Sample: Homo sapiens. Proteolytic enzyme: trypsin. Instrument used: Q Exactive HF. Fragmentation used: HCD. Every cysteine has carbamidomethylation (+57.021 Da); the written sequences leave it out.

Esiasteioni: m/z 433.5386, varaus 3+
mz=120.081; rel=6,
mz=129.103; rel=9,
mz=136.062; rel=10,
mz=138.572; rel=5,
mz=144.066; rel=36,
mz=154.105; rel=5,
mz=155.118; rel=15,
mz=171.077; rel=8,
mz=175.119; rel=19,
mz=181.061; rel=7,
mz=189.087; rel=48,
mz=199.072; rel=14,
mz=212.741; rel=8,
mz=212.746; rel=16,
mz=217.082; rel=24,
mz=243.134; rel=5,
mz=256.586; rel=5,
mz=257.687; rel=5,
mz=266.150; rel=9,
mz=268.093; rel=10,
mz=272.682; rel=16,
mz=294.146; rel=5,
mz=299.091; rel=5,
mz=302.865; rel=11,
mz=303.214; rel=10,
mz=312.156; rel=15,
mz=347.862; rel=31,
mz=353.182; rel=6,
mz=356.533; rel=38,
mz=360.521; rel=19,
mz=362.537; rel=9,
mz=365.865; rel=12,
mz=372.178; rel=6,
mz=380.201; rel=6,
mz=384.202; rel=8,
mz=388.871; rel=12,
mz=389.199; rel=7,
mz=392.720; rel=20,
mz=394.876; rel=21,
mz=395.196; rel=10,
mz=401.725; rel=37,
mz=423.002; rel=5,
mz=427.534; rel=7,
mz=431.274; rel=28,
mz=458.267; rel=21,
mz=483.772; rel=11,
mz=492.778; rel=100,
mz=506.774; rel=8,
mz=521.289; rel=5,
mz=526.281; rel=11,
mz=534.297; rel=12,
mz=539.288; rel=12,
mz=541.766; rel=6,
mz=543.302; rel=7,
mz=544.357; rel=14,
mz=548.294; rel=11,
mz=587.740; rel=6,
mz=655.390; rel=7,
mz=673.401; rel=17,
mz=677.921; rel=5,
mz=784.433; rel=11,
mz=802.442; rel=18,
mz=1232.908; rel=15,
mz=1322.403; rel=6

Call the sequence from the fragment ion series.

The precursor at m/z 433.5386, charge 3+, has a neutral mass of 1297.594 Da.

From the C-terminus, the y series, with water plus one proton (19.018) as its origin:
y1 175.119: +156.101 = R
y2 303.214: +128.095 = K
y3 431.274: +128.060 = Q
y4 544.357: +113.083 = L/I
y5 673.401: +129.044 = E
y6 802.442: +129.041 = E
Whole peptide (MH+) minus the last y ion: 496.16 = a gap (residues unknown)

The steps fix <496.16>EELQKR, where a mass stands for residues that they leave open. Read L as L or I.

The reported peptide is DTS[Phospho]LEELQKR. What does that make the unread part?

DTS[Phospho]L weighs 496.157, for the gap of 496.16.
The peptide's calculated mass is 1297.592 Da.

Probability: 0.99
Explained peaks:
mz,ion
175.119,y1
189.087,a2
199.072,b2-H2O
217.082,b2
243.134,internal LE
272.682,y4^2+
303.214,y2
372.178,internal LEE
392.720,y6-H2O^2+
395.196,y9^3+
401.725,y6^2+
427.534,p-H2O^3+
431.274,y3
458.267,y7^2+
492.778,y8-H3PO4^2+
541.766,y8^2+
543.302,y9-H3PO4^2+
544.357,y4
655.390,y5-H2O
673.401,y5
784.433,y6-H2O
802.442,y6